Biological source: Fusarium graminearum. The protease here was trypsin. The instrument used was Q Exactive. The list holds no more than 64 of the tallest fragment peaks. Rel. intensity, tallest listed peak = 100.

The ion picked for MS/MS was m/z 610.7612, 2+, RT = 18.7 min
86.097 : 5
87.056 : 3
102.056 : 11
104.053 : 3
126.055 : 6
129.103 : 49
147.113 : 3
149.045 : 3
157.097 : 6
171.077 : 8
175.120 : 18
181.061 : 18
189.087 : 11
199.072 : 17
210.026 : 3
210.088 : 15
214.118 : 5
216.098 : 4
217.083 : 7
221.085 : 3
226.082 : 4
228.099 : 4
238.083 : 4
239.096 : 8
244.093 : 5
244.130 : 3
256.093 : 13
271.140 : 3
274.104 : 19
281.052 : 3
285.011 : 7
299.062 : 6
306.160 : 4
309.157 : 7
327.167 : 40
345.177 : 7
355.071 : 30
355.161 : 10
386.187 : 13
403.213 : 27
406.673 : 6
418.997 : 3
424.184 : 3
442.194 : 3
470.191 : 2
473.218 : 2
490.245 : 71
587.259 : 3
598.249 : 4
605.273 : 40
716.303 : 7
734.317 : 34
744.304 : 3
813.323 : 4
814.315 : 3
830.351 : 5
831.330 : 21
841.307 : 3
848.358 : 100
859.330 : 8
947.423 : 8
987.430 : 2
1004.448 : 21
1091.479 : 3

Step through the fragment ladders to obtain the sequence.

The precursor's neutral mass is 1219.508 Da, given m/z 610.7612 and charge 2+.

Beginning at water plus a proton (19.018), read the y ions from the C-terminus:
y1 175.120: +156.102 = R
y2 306.160: +131.040 = M
y3 403.213: +97.053 = P
y4 490.245: +87.032 = S
y5 605.273: +115.028 = D
y6 734.317: +129.044 = E
y7 848.358: +114.041 = N
y8 947.423: +99.065 = V
y9 1004.448: +57.025 = G
y10 1091.479: +87.031 = S
The gap from the last y ion to the whole peptide (MH+) is 129.04, which corresponds to E

b-ion ladder, read starting at the N-terminus, from a single proton (1.007):
b2 217.083: +216.076 = a mass that would fit D + T, or E + S
b3 274.104: +57.021 = G

ESGVNEDSPMR is the matched peptide, and its calculated mass is 1219.514 Da.

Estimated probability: 0.99
Fragment annotation: 87.056 imm N | 102.056 a1 | 104.053 imm M | 129.103 int GV-CO | 157.097 int GV | 175.120 y1 | 189.087 a2 | 199.072 b2-H2O | 214.118 int VN | 216.098 int NE-CO | 217.083 b2 | 226.082 int NE-H2O | 244.093 int NE | 244.130 int SGV | 256.093 b3-H2O | 271.140 int GVN | 274.104 b3 | 306.160 y2 | 355.161 b4-H2O | 386.187 y3-NH3 | 403.213 y3 | 470.191 b5-NH3 | 473.218 y4-NH3 | 490.245 y4 | 587.259 y5-H2O | 598.249 b6-H2O | 605.273 y5 | 716.303 y6-H2O | 734.317 y6 | 830.351 y7-H2O | 831.330 y7-NH3 | 848.358 y7 | 947.423 y8 | 987.430 y9-NH3 | 1004.448 y9 | 1091.479 y10